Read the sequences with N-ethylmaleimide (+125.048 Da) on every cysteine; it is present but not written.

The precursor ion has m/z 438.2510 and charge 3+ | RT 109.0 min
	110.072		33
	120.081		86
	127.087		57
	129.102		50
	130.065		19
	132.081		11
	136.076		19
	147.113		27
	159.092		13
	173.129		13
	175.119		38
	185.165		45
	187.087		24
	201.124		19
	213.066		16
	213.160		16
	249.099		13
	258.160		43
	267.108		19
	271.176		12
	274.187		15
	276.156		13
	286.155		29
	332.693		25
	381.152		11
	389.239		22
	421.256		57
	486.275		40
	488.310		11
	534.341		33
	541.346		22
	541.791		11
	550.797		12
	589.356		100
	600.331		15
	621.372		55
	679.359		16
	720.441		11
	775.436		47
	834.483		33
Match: LVEHNVSIFVR (99%)
Modified residues: none
Chemical formula: C60H97N17O16
Mass error: +1.0 ppm
Matched intensity: 50%
Residues the ladder does not order: none
Fragment ions:
110.072 imm H
120.081 imm F
173.129 int SI-CO
175.119 y1
185.165 a2
201.124 int SI
213.160 b2
249.099 int EH-H2O
267.108 int EH
274.187 y2
381.152 int EHN
421.256 y3
486.275 y8(2+)
534.341 y4
541.791 y9-H2O(2+)
550.797 y9(2+)
600.331 y10(2+)
621.372 y5
720.441 y6
834.483 y7

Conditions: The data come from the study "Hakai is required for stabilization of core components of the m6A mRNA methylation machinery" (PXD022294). Sample species: Drosophila melanogaster. Recorded for this sample: strain: S2R+; material: cells; genotype: control knockdown (lacZ dsRNA). Enzyme: trypsin. Instrument = Q Exactive Plus; fragmentation = HCD.